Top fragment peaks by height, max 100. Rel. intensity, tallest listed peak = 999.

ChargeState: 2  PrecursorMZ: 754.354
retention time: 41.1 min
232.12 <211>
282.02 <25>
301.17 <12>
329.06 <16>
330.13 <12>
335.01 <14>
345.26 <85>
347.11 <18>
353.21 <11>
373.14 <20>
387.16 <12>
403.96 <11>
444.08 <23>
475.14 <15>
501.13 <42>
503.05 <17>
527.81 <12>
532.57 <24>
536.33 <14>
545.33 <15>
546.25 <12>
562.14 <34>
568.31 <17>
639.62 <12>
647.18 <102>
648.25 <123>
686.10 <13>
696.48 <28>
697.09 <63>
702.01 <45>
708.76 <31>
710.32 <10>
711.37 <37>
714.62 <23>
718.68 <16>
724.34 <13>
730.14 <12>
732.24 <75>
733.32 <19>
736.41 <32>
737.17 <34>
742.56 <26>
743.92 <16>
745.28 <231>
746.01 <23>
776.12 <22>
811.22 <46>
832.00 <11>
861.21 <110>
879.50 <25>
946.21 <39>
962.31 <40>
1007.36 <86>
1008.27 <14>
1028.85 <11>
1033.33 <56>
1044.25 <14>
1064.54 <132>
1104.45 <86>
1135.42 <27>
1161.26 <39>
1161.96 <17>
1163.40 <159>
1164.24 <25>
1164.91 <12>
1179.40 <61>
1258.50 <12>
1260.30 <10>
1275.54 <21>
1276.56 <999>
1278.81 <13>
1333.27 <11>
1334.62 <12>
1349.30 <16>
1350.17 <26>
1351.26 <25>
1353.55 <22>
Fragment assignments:
m/z 232.12: y2+ +GR
m/z 475.14: y5+ +AGN(deam)
m/z 647.18: y7+ +TA
m/z 776.12: y8+ +E
m/z 946.21: y10+ +GL
m/z 1163.40: y12+ +GC(cam)
m/z 345.26: b1+ +(tmt)-D
m/z 562.14: b3+ +GC(cam)
m/z 732.24: b5+ +GL
m/z 861.21: b6+ +E
m/z 962.31: b7+ +T
m/z 1033.33: b8+ +A
m/z 1104.45: b9+ +A
m/z 1276.56: b11+ +GN(deam)
m/z 745.28: parent-H2O++
m/z 733.32: b5+ isotope
m/z 1164.24: y12+ isotope
Sequences that fit: {"(tmt)-DGC(cam)GLETAAGN(deam)GR": "99%"}
Modifications: a TMT 6/10/11-plex tag on the N-terminus, carbamidomethylation on C3 and deamidation on N11
Calculated mass: 1506.6936 Da
Intensity explained: 60%
Source protein: Prefoldin subunit 3 (Vbp1, P61759)
Location: 6-18
Protein's organism: Mus musculus
Measured neutral mass: 1506.693 Da
Order not shown by the fragments: G2-C3, G4-L5, G10-N11, G12-R13

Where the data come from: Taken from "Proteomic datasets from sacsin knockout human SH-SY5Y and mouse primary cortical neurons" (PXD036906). The sample is from Mus musculus. The protein sample was treated with trypsin for digestion. The peptide ions were fragmented by CID. Fragment tolerance: 0.5 m/z.